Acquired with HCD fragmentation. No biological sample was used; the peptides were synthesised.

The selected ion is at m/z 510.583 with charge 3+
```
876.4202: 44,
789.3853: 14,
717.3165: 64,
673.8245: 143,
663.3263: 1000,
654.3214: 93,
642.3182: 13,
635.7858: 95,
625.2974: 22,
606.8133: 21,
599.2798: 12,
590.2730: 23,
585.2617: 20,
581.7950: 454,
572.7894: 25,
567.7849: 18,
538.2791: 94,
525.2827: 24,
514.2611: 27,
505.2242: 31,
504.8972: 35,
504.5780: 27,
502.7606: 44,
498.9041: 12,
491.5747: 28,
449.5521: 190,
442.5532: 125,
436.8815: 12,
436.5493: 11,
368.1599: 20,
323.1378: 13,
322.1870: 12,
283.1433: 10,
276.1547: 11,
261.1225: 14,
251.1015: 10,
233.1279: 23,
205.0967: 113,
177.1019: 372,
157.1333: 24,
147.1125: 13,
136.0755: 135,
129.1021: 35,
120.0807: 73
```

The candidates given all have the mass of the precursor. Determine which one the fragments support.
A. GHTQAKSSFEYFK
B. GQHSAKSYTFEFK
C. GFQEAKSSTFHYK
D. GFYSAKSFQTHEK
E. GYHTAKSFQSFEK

D

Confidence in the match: 99%
Peak identities:
imm. F 120.08
y1-H2O 129.10
imm. Y 136.08
y1 147.11
a2 177.10
b2 205.10
int YS 251.10
y2 276.15
b3 368.16
y11³⁺ 442.55
y12³⁺ 491.57
y8²⁺ 502.76
prec-H2O³⁺ 504.58
y4 514.26
y9²⁺ 538.28
y10-H2O²⁺ 572.79
y10²⁺ 581.80
y5-NH3 625.30
y5 642.32
b6 654.32
y11²⁺ 663.33
y6 789.39
y7 876.42